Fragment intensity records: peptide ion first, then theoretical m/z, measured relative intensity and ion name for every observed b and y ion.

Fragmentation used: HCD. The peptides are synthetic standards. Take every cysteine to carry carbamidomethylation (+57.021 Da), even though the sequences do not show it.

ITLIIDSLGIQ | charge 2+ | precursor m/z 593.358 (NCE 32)
147.076	100	y1
215.139	11	b2
260.160	12	y2
317.182	6	y3
328.223	16	b3
430.266	5	y4
441.307	20	b4
517.298	2	y5
554.391	4	b5
669.418	3	b6
745.409	3	y7
756.450	8	b7
926.556	9	b9

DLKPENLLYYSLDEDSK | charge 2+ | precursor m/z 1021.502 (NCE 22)
147.113	3	y1
229.118	2	b2
234.145	31	y2
349.172	6	y3
357.213	18	b3
478.214	14	y4
583.309	5	b5
593.241	8	y5
697.352	3	b6
706.325	4	y6
793.357	16	y7
810.436	8	b7
843.399	18	y14^2
907.446	44	y15^2
923.520	10	b8
948.449	1	b16^2
956.421	21	y8
963.988	100	y16^2
1086.583	10	b9
1119.484	19	y9
1232.568	12	y10
1249.646	8	b10
1336.678	2	b11
1345.652	4	y11
1449.762	2	b12
1459.695	5	y12
1564.789	7	b13
1588.738	2	y13
1685.791	80	y14
1693.832	2	b14
1808.859	12	b15

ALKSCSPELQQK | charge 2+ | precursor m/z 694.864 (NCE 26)
147.113	8	y1
185.128	5	b2
275.171	11	y2
313.223	11	b3
400.255	14	b4
403.230	8	y3
516.314	11	y4
560.286	8	b5
602.803	100	y10^2
621.811	3	b11^2
647.318	11	b6
659.345	11	y11^2
742.409	27	y6
829.441	22	y7
873.413	5	b8
986.498	8	b9
989.472	27	y8
1076.504	84	y9
1114.556	11	b10
1204.599	11	y10
1242.615	5	b11

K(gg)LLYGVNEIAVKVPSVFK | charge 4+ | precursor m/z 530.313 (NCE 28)
147.113	11	y1
197.128	3	y3^2
289.171	5	y5^2
294.181	10	y2
356.229	36	b2
402.753	3	y7^2
444.262	3	y12^3
469.313	58	b3
477.285	3	y13^3
487.805	28	y9^2
516.280	6	b8^2
544.347	28	y10^2
550.647	17	y15^3
577.334	25	y5
608.340	4	b10^2
608.869	20	y11^2
632.377	9	b4
657.874	7	b11^2
665.890	100	y12^2
676.403	13	y6
689.398	58	b5
715.424	20	y13^2
743.935	88	y14^2
788.466	14	b6
804.498	16	y7
825.467	59	y15^2
903.566	11	y8
974.603	20	y9
1031.552	6	b8

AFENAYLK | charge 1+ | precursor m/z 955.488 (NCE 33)
147.113	26	y1
219.113	35	b2
260.197	29	y2
348.155	17	b3
423.260	53	y3
462.198	33	b4
494.297	26	y4
533.235	100	b5
608.340	29	y5
696.299	22	b6
737.383	13	y6
809.383	7	b7
884.451	3	y7

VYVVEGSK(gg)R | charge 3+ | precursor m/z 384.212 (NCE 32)
175.119	12	y1
252.648	3	y3^2
263.139	48	b2
362.207	9	b3
395.214	1	y6^2
417.257	4	y2
504.289	17	y3
561.310	65	y4
690.353	100	y5
789.421	56	y6
888.490	6	y7

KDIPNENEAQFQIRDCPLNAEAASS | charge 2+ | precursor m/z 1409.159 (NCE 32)
193.082	7	y2
244.129	33	b2
335.156	4	y4
357.213	100	b3
464.199	4	y5
535.236	4	y6
568.309	18	b5
649.279	7	y7
697.352	31	b6
811.394	11	b7
859.416	20	y9
940.437	24	b8
979.955	4	b16^2
1011.474	18	b9
1019.446	13	y10
1028.481	7	b17^2
1085.023	11	b18^2
1139.533	16	b10
1142.045	18	b19^2
1177.563	16	b20^2
1231.056	31	y22^2
1242.085	22	b21^2
1277.603	18	b22^2
1286.601	7	b11
1287.598	11	y23^2
1290.574	18	y12
1313.122	16	b23^2
1356.638	9	b24^2
1403.658	7	y13